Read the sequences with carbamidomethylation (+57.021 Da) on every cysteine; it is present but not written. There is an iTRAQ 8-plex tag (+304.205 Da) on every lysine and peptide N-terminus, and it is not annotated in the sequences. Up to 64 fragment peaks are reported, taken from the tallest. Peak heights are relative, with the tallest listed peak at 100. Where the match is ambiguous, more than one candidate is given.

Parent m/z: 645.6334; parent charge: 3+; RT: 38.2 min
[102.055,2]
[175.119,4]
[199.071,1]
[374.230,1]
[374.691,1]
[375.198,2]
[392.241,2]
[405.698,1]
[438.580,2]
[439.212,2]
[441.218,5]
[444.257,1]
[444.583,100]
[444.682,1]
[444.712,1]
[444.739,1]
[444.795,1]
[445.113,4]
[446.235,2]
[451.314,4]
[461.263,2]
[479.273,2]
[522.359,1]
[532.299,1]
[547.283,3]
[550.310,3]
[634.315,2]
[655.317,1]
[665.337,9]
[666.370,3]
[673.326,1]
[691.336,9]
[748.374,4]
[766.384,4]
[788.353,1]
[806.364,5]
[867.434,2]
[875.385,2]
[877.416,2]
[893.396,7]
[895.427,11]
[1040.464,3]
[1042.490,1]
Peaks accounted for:
| m/z | ion |
|---|---|
| 102.055 | imm E |
| 175.119 | y1 |
| 375.198 | y3 |
| 392.241 | b1 |
| 446.235 | y4 |
| 461.263 | b2-H2O |
| 479.273 | b2 |
| 532.299 | b3-H2O |
| 547.283 | y5 |
| 550.310 | b3 |
| 634.315 | y6 |
| 665.337 | b4 |
| 673.326 | y7-H2O |
| 691.336 | y7 |
| 748.374 | b5-H2O |
| 766.384 | b5 |
| 788.353 | y8-H2O |
| 806.364 | y8 |
| 867.434 | a6 |
| 875.385 | y9-H2O |
| 877.416 | b6-H2O |
| 893.396 | y9 |
| 895.427 | b6 |
| 1040.464 | y10 |
| 1042.490 | b7 |
Leading candidate: SSADTEFSDGSTAAER
P(correct): 99%
Competing matches: none
Modified residues: only the fixed ones; Elemental formula: C71[13C]7H123N22[15N]O34; Calculated monoisotopic mass: 1933.8808 Da; Explained intensity: 39%; Protein: 3'-5' RNA helicase YTHDC2 (Ythdc2, A0A8I5ZKH1); Residues the ladder does not order: A14-E15

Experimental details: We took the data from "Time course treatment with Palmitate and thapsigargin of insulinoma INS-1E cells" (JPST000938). The sample originates from Rattus rattus. Experimental condition: material: INS-1E insulinoma cells; strain: INS-1E. Protease: trypsin. Precursors were fragmented using HCD; instrument: LTQ Orbitrap Velos.